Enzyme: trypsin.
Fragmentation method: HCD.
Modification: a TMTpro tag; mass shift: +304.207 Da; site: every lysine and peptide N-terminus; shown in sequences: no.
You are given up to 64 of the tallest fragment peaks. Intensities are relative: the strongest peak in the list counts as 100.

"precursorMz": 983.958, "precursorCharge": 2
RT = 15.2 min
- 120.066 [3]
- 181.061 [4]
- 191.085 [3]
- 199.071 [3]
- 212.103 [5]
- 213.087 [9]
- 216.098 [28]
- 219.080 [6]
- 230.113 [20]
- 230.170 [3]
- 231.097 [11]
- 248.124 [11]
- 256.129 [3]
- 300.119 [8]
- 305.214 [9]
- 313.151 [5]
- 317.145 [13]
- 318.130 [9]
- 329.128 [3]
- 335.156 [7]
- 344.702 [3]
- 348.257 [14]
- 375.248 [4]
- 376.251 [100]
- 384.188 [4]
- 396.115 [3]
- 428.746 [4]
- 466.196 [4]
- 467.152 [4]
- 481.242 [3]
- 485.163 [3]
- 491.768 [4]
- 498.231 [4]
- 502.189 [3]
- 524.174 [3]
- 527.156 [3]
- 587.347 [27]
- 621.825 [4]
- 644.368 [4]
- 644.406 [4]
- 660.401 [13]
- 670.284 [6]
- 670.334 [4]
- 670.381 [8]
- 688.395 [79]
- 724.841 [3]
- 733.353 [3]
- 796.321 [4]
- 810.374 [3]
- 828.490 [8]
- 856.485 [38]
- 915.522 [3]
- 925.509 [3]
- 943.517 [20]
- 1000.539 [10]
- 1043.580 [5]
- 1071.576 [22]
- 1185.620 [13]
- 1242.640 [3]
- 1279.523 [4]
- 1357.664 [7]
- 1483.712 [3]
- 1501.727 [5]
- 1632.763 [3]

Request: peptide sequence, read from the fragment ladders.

Precursor record: m/z 983.958 | charge 2+ | neutral mass 1965.901 Da.

The y series goes from the C-terminus, and its starting value is water plus a proton (19.018):
y1 120.066: +101.048 = T
y2 248.124: +128.058 = Q
y3 335.156: +87.032 = S
y4 466.196: +131.040 = M
y? 1279.523: +813.327 = a gap (residues unknown)
MH+ - last y ion: 687.39 = a gap (residues unknown)

b ladder as read from the N-terminus, with a proton (1.007) as the base:
b1 376.251: +375.244 = A with the terminal +304.21
b3 587.347: +211.096 = possibly N + P (order not shown)
b4 688.395: +101.048 = T
b6 856.485: +168.090 = possibly A + P (order not shown)
b7 943.517: +87.032 = S
b8 1000.539: +57.022 = G
b9 1071.576: +71.037 = A
b10 1185.620: +114.044 = N
b11 1242.640: +57.020 = G
b12 1357.664: +115.024 = D
b14 1501.727: +144.063 = possibly G + S (order not shown)
b15 1632.763: +131.036 = M
The whole peptide (MH+ - H2O) lies 316.14 above the last b ion, matching a gap (residues unknown)

Combined: A(211.096 Da)T(168.090 Da)SGANGD(144.063 Da)MSQT. These steps give only the mass of each gap.

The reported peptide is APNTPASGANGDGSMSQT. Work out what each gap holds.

211.096: PN, 211.096 by calculation
168.090: PA, 168.090 by calculation
144.063: GS, 144.053 by calculation
Calculated mass 1965.902 Da; observed 1965.901 Da.

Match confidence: 0.99
Peak identities: 120.066: y1, 191.085: internal SM-28, 212.103: internal PN, 216.098: internal NT, 219.080: internal SM, 230.113: y2-18, 231.097: y2-17, 248.124: y2, 256.129: internal PAS, 305.214: intact tag, 313.151: internal PNT, 317.145: y3-18, 318.130: y3-17, 335.156: y3, 348.257: a1, 376.251: b1, 384.188: internal NTPA, 466.196: y4, 481.242: internal PNTPA, 498.231: internal PASGAN, 587.347: b3, 660.401: a4, 670.381: b4-18, 688.395: b4, 828.490: a6, 856.485: b6, 915.522: a7, 925.509: b7-18, 943.517: b7, 1000.539: b8, 1043.580: a9, 1071.576: b9, 1185.620: b10, 1242.640: b11, 1279.523: y14, 1357.664: b12, 1483.712: b14-18, 1501.727: b14, 1632.763: b15